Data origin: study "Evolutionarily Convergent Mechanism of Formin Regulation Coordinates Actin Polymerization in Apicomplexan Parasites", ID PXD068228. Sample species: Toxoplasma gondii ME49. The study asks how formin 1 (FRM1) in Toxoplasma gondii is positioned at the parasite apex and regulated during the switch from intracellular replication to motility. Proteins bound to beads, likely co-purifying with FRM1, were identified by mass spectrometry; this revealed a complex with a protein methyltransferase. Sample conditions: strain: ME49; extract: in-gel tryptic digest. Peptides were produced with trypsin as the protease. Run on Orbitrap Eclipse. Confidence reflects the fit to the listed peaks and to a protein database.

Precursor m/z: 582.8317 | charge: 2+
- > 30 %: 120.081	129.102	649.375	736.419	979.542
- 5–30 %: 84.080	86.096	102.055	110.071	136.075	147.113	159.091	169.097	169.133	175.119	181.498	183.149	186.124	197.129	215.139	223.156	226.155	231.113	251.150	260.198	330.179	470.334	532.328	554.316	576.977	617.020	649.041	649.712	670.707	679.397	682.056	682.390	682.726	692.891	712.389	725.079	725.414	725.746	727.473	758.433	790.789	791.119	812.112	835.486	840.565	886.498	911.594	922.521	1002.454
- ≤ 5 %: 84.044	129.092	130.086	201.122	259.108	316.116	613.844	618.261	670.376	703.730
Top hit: GKGSVGFLMLR
Probability correct: 99%
Formula: C52H89N15O13S
Theoretical neutral mass: 1163.6485 Da
Precursor error: +0.3 ppm
Explained intensity: 40%
Backbone bonds with an ion: 8 of 10
Protein's organism: Toxoplasma gondii
Observed mass: 1163.649 Da
Stretches of unproven order: L8-L10
Labelled peaks: 84.080 [imm K-NH3], 86.096 [imm L/I], 120.081 [imm F], 169.097 [b2-NH3], 175.119 [y1], 186.124 [b2], 330.179 [b4], 532.328 [y4], 554.316 [y10++], 679.397 [y5], 736.419 [y6], 835.486 [y7], 922.521 [y8], 979.542 [y9]